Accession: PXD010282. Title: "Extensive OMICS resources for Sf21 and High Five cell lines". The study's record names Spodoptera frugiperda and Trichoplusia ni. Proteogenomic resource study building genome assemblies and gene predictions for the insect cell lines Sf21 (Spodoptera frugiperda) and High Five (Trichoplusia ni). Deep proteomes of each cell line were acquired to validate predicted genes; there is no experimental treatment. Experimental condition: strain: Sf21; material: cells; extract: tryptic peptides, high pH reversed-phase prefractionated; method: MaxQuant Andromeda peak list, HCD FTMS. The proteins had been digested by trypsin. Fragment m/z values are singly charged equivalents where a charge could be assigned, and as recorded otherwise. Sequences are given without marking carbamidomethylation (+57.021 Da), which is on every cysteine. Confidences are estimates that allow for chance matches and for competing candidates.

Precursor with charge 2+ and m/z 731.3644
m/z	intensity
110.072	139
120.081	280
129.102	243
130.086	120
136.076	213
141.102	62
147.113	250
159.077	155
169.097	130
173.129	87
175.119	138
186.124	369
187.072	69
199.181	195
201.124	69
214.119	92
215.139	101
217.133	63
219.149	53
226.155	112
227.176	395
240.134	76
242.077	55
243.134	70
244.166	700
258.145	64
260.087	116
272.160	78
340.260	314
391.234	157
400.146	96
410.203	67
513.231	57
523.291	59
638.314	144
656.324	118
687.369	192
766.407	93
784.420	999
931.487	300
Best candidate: ASDGSIFPPSQLDK
Certainty: 0.90
Mods: none
Monoisotopic mass: 1460.7147 Da
Precursor error: -0.3 ppm
Cleavages seen: 5 of 13
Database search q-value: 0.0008
Precursor neutral mass: 1460.714 Da
Residues whose order the peaks leave open: A1-S2, D3-I6, P9-D13
Assignments:
110.072	139	?
120.081	280	imm F
129.102	243	y1-H2O
130.086	120	y1-NH3
136.076	213	?
141.102	62	?
147.113	250	y1
159.077	155	b2
169.097	130	?
173.129	87	?
175.119	138	?
186.124	369	?
187.072	69	?
199.181	195	?
201.124	69	?
214.119	92	?
215.139	101	?
217.133	63	?
219.149	53	?
226.155	112	?
227.176	395	?
240.134	76	internal GSI-H2O
242.077	55	internal SDG-H2O
243.134	70	?
244.166	700	?
258.145	64	internal GSI
260.087	116	internal SDG
272.160	78	?
340.260	314	?
391.234	157	?
400.146	96	b5-H2O
410.203	67	internal PPSQ
513.231	57	b6-H2O
523.291	59	internal PPSQL
638.314	144	internal PPSQLD
656.324	118	?
687.369	192	y6
766.407	93	y7-H2O
784.420	999	y7
931.487	300	y8